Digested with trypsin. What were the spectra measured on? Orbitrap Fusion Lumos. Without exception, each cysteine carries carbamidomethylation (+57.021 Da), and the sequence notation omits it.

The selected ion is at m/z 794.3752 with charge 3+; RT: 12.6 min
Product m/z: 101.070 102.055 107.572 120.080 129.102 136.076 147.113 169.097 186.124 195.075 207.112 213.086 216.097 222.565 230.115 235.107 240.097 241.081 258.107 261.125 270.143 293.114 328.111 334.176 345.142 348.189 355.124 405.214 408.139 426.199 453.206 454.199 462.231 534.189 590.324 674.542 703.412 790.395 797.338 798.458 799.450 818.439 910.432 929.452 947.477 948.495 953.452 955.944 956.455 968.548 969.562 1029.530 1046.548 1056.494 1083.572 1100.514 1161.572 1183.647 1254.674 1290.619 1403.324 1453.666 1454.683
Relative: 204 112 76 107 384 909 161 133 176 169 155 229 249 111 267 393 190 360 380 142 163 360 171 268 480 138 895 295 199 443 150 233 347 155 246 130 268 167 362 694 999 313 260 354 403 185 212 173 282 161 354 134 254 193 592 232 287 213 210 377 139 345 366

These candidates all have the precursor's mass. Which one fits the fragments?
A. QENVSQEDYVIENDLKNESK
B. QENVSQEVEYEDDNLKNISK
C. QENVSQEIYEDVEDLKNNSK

QENVSQEIYEDVEDLKNNSK, option C. Matched ions (b and y): 4 for A, 4 for B and 13 for C.

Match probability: 0.99
Ions assigned:
y1: 147.113
y3: 348.189
y4: 462.231
y5: 590.324
y6: 703.412
y7: 818.439
y8: 947.477
y9: 1046.548
y10: 1161.572
y11: 1290.619
y12: 1453.666
y16 2+: 955.944
b2: 258.107
y1-H2O: 129.102
y8-H2O: 929.452
y9-NH3: 1029.530
b2-H2O: 240.097
b2-NH3: 241.081
b3-NH3: 355.124
b4-H2O: 453.206
b4-NH3: 454.199
b7-H2O: 797.338
b8-H2O: 910.432
a1: 101.070
a2: 230.115
int. SQ: 216.097
int. YE: 293.114
int. SQE: 345.142
int. YED: 408.139
immonium E: 102.055
immonium Y: 136.076